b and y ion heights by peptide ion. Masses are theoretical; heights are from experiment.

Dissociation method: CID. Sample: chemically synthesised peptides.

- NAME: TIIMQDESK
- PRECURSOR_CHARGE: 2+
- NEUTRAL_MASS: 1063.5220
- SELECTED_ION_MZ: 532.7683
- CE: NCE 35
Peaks
215.139[32%] [b2]
234.145[11%] [y2]
328.223[3%] [b3]
363.187[4%] [y3]
369.160[12%] [y6++]
425.702[87%] [y7++]
459.264[14%] [b4]
478.214[33%] [y4]
482.244[14%] [y8++]
587.322[8%] [b5]
606.273[7%] [y5]
702.349[7%] [b6]
737.313[2%] [y6]
831.392[11%] [b7]
850.398[100%] [y7]
918.424[18%] [b8]
963.482[1%] [y8]
//

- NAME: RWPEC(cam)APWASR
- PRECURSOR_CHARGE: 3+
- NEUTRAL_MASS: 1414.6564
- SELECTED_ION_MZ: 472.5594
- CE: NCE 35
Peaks
167.098[1%] [y3++]
172.097[1%] [b2++]
175.119[1%] [y1]
220.624[1%] [b3++]
260.137[1%] [y4++]
262.151[2%] [y2]
285.145[2%] [b4++]
308.664[72%] [y5++]
333.188[5%] [y3]
343.188[2%] [b2]
344.182[5%] [y6++]
365.160[8%] [b5++]
400.679[100%] [b6++]
424.198[3%] [y7++]
440.240[2%] [b3]
449.205[4%] [b7++]
488.719[1%] [y8++]
519.267[5%] [y4]
537.245[2%] [y9++]
542.245[6%] [b8++]
569.283[6%] [b4]
577.764[4%] [b9++]
616.320[51%] [y5]
621.280[2%] [b10++]
687.357[4%] [y6]
729.314[4%] [b5]
800.351[25%] [b6]
847.388[1%] [y7]
976.431[1%] [y8]
1083.483[1%] [b8]
//

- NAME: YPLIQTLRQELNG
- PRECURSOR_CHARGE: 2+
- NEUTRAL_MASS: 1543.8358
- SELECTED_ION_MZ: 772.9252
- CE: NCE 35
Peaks
261.123[4%] [b2]
303.166[3%] [y3]
374.207[9%] [b3]
415.230[4%] [y7++]
432.209[2%] [y4]
487.292[12%] [b4]
493.295[5%] [b8++]
557.324[10%] [b9++]
560.267[7%] [y5]
586.325[4%] [y10++]
615.350[13%] [b5]
621.846[52%] [b10++]
678.388[46%] [b11++]
691.394[16%] [y12++]
716.369[25%] [y6]
716.398[25%] [b6]
735.409[100%] [b12++]
829.453[10%] [y7]
829.482[10%] [b7]
930.500[20%] [y8]
985.583[12%] [b8]
1058.559[40%] [y9]
1113.641[7%] [b9]
1171.643[15%] [y10]
1242.684[14%] [b10]
1284.727[14%] [y11]
1355.768[19%] [b11]
1381.780[1%] [y12]
//

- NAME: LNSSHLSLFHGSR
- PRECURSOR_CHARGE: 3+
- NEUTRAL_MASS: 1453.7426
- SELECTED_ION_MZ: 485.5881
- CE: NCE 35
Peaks
175.119[2%] [y1]
228.134[16%] [b2]
228.619[16%] [y4++]
262.151[1%] [y2]
270.132[1%] [b5++]
302.154[5%] [y5++]
315.166[2%] [b3]
319.172[15%] [y3]
358.696[3%] [y6++]
370.190[1%] [b7++]
402.198[7%] [b4]
402.212[7%] [y7++]
426.732[1%] [b8++]
456.231[15%] [y4]
458.754[8%] [y8++]
500.267[1%] [b9++]
527.283[21%] [y9++]
539.257[3%] [b5]
568.796[8%] [b10++]
570.799[24%] [y10++]
597.307[2%] [b11++]
603.300[7%] [y5]
614.315[100%] [y11++]
652.341[2%] [b6]
671.337[45%] [y12++]
716.384[2%] [y6]
739.373[3%] [b7]
803.416[6%] [y7]
852.457[3%] [b8]
916.500[2%] [y8]
999.526[4%] [b9]
1053.559[1%] [y9]
1140.591[1%] [y10]
//

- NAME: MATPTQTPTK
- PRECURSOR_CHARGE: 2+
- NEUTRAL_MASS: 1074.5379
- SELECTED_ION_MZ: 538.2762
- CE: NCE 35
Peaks
203.085[9%] [b2]
248.160[1%] [y2]
304.133[31%] [b3]
338.187[1%] [y6++]
345.213[4%] [y3]
386.714[13%] [y7++]
437.237[72%] [y8++]
446.261[5%] [y4]
472.756[1%] [y9++]
502.233[10%] [b5]
574.320[2%] [y5]
630.292[3%] [b6]
675.367[3%] [y6]
731.339[2%] [b7]
772.420[100%] [y7]
828.392[1%] [b8]
873.468[32%] [y8]
929.440[1%] [b9]
944.505[6%] [y9]
//

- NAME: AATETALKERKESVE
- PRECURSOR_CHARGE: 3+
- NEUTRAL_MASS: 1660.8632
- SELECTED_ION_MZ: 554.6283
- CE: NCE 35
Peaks
148.060[1%] [y1]
244.129[3%] [b3]
247.129[1%] [y2]
296.153[1%] [y5++]
334.161[1%] [y3]
373.172[1%] [b4]
374.203[5%] [y6++]
438.725[2%] [y7++]
458.243[1%] [b9++]
463.203[1%] [y4]
474.219[1%] [b5]
502.772[5%] [y8++]
545.257[2%] [b6]
559.314[1%] [y9++]
591.298[1%] [y5]
594.833[17%] [y10++]
600.341[1%] [b11++]
645.357[38%] [y11++]
658.341[1%] [b7]
664.862[2%] [b12++]
708.378[2%] [b13++]
709.878[29%] [y12++]
747.400[1%] [y6]
757.912[34%] [b14++]
760.402[100%] [y13++]
795.920[16%] [y14++]
876.442[1%] [y7]
915.478[1%] [b9]
1004.537[1%] [y8]
1117.621[1%] [y9]
1188.658[1%] [y10]
1289.706[1%] [y11]
//

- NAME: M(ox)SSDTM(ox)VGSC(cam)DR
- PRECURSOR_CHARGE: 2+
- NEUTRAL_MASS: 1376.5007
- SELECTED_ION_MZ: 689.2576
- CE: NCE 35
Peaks
235.075[8%] [b2]
290.146[4%] [y2]
322.107[2%] [b3]
437.134[8%] [b4]
450.177[16%] [y3]
471.194[1%] [y8++]
528.708[1%] [y9++]
537.209[18%] [y4]
538.181[8%] [b5]
572.224[3%] [y10++]
594.230[100%] [y5]
615.740[1%] [y11++]
685.217[1%] [b6]
693.298[5%] [y6]
784.285[25%] [b7]
840.334[16%] [y7]
841.307[9%] [b8]
928.339[4%] [b9]
941.382[18%] [y8]
1056.408[16%] [y9]
1088.369[2%] [b10]
1143.441[18%] [y10]
1203.396[4%] [b11]
1230.473[2%] [y11]
//

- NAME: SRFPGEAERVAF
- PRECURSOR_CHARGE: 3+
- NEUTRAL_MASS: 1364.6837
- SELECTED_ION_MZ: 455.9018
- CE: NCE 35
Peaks
166.086[22%] [y1]
196.108[1%] [b3++]
237.123[7%] [y2]
244.140[1%] [b2]
273.145[2%] [b5++]
311.171[1%] [y5++]
336.192[2%] [y3]
337.666[13%] [b6++]
346.690[12%] [y6++]
373.185[18%] [b7++]
391.209[6%] [b3]
411.211[2%] [y7++]
437.706[10%] [b8++]
488.248[1%] [y9++]
488.262[1%] [b4]
492.293[5%] [y4]
515.757[7%] [b9++]
545.283[3%] [b5]
561.783[2%] [y10++]
565.291[26%] [b10++]
600.810[100%] [b11++]
621.336[12%] [y5]
674.326[9%] [b6]
692.373[9%] [y6]
745.363[3%] [b7]
821.415[1%] [y7]
878.437[1%] [y8]
//

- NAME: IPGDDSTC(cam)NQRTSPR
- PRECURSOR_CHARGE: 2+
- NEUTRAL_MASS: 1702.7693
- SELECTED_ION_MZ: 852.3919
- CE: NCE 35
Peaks
268.166[1%] [b3]
272.172[1%] [y2]
359.204[4%] [y3]
383.193[1%] [b4]
460.251[5%] [y4]
498.219[3%] [b5]
509.746[1%] [y8++]
560.270[2%] [y9++]
585.251[1%] [b6]
603.786[100%] [y10++]
616.353[1%] [y5]
622.770[1%] [b11++]
661.299[54%] [y11++]
673.294[1%] [b12++]
686.299[1%] [b7]
718.813[11%] [y12++]
744.411[2%] [y6]
747.323[40%] [y13++]
765.336[4%] [b14++]
795.850[15%] [y14++]
846.330[1%] [b8]
858.454[1%] [y7]
960.373[1%] [b9]
1018.485[2%] [y8]
1088.431[1%] [b10]
1119.532[1%] [y9]
1206.564[4%] [y10]
1244.532[3%] [b11]
1321.591[2%] [y11]
1345.580[1%] [b12]
1432.612[3%] [b13]
1529.665[2%] [b14]
//

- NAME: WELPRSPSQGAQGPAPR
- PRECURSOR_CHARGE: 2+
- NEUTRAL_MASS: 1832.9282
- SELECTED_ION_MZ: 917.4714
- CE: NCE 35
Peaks
272.172[1%] [y2]
316.129[3%] [b2]
377.204[1%] [y8++]
429.213[1%] [b3]
440.262[4%] [y4]
441.233[1%] [y9++]
477.246[1%] [b8++]
497.283[3%] [y5]
526.266[1%] [b4]
541.275[1%] [b9++]
569.786[1%] [b10++]
605.304[1%] [b11++]
625.342[2%] [y6]
654.842[4%] [y13++]
669.333[1%] [b12++]
682.367[6%] [b5]
696.379[2%] [y7]
697.844[2%] [b13++]
703.368[20%] [y14++]
746.371[1%] [b14++]
753.400[8%] [y8]
759.910[100%] [y15++]
769.399[3%] [b6]
824.432[3%] [y16++]
830.416[2%] [b16++]
866.452[1%] [b7]
881.459[6%] [y9]
953.484[1%] [b8]
968.491[1%] [y10]
1065.544[20%] [y11]
1081.542[5%] [b9]
1138.564[1%] [b10]
1152.576[20%] [y12]
1209.601[3%] [b11]
1308.677[1%] [y13]
1337.660[5%] [b12]
1394.681[3%] [b13]
1405.729[1%] [y14]
1491.734[1%] [b14]
1518.814[1%] [y15]
1562.771[5%] [b15]
1659.824[2%] [b16]
//

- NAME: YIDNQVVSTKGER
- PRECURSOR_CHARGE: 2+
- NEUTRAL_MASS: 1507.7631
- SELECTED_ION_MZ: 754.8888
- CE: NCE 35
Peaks
277.155[5%] [b2]
304.162[2%] [y2]
339.182[1%] [y6++]
361.183[24%] [y3]
392.182[6%] [b3]
438.251[2%] [y8++]
489.278[16%] [y4]
502.280[2%] [y9++]
506.225[6%] [b4]
559.302[57%] [y10++]
590.326[22%] [y5]
603.312[6%] [b11++]
616.815[81%] [y11++]
634.283[16%] [b5]
667.833[3%] [b12++]
673.357[14%] [y12++]
677.358[100%] [y6]
733.352[15%] [b6]
776.426[99%] [y7]
832.420[8%] [b7]
875.495[66%] [y8]
919.452[2%] [b8]
1003.553[17%] [y9]
1020.500[2%] [b9]
1117.596[10%] [y10]
1148.595[3%] [b10]
1205.616[3%] [b11]
1232.623[27%] [y11]
1334.659[8%] [b12]
//

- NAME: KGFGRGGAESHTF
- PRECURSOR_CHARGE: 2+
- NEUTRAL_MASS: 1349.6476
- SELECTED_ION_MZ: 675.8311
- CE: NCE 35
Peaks
267.134[4%] [y2]
302.172[1%] [b6++]
333.192[1%] [b3]
346.156[1%] [y6++]
366.201[1%] [b8++]
390.214[1%] [b4]
403.177[1%] [y8++]
404.193[4%] [y3]
430.722[1%] [b9++]
474.238[6%] [b10++]
491.225[10%] [y4]
509.739[1%] [y10++]
542.768[62%] [b11++]
546.315[6%] [b5]
583.273[7%] [y11++]
593.292[100%] [b12++]
603.336[18%] [b6]
611.784[23%] [y12++]
620.267[2%] [y5]
660.358[3%] [b7]
691.305[1%] [y6]
731.395[6%] [b8]
748.326[1%] [y7]
805.348[4%] [y8]
860.437[42%] [b9]
947.469[9%] [b10]
961.449[2%] [y9]
1018.470[3%] [y10]
1084.528[9%] [b11]
1165.538[1%] [y11]
1185.576[1%] [b12]
1222.560[5%] [y12]
//

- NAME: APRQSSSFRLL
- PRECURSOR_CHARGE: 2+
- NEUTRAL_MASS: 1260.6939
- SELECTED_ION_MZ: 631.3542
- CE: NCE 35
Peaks
245.186[4%] [y2]
314.164[1%] [b6++]
318.197[1%] [y5++]
325.198[13%] [b3]
401.287[4%] [y3]
405.229[1%] [y7++]
431.214[2%] [b8++]
453.257[4%] [b4]
469.259[2%] [y8++]
509.265[100%] [b9++]
540.289[5%] [b5]
547.309[42%] [y9++]
548.355[10%] [y4]
565.807[31%] [b10++]
627.321[1%] [b6]
635.388[4%] [y5]
714.353[6%] [b7]
722.420[11%] [y6]
809.452[20%] [y7]
861.421[12%] [b8]
937.510[29%] [y8]
1093.611[1%] [y9]
//

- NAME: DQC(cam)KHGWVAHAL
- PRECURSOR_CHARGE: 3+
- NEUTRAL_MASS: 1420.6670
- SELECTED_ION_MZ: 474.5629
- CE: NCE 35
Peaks
132.102[1%] [y1]
203.139[11%] [y2]
206.121[1%] [y4++]
244.093[10%] [b2]
335.142[6%] [b5++]
340.198[4%] [y3]
363.653[7%] [b6++]
377.206[4%] [y7++]
404.123[4%] [b3]
411.235[9%] [y4]
456.693[20%] [b7++]
506.227[2%] [b8++]
509.783[2%] [y9++]
510.303[16%] [y5]
532.218[3%] [b4]
541.745[13%] [b9++]
589.798[44%] [y10++]
610.275[100%] [b10++]
645.793[27%] [b11++]
653.827[4%] [y11++]
669.277[3%] [b5]
696.383[4%] [y6]
726.299[1%] [b6]
753.404[7%] [y7]
890.463[2%] [y8]
912.378[1%] [b7]
1011.447[1%] [b8]
1082.484[1%] [b9]
//